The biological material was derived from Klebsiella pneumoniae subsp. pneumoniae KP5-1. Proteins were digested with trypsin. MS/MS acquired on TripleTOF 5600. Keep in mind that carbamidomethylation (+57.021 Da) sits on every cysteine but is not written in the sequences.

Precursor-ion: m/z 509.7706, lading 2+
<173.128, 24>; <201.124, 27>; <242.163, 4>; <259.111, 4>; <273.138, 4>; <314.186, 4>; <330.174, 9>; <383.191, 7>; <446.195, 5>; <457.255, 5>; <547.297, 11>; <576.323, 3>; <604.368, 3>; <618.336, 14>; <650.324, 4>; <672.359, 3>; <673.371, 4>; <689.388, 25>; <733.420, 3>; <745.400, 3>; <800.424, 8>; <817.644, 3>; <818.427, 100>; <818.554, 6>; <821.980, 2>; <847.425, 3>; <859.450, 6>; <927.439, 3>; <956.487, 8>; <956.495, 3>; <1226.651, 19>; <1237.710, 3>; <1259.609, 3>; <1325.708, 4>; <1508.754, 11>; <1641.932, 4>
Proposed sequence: TVEAASALEK (confidence 90%)
Modified residues: none | Precursor error: -7.4 ppm | Precursor neutral mass: 1017.527 Da | Residues whose order the peaks leave open: T1-V2, S6-K10
Ion assignments:
  547.30 y5
  618.34 y6
  689.39 y7
  818.43 y8
  201.12 b2
  330.17 b3
  672.36 y7-NH3
  800.42 y8-H2O
  383.19 b4-H2O
  173.13 a2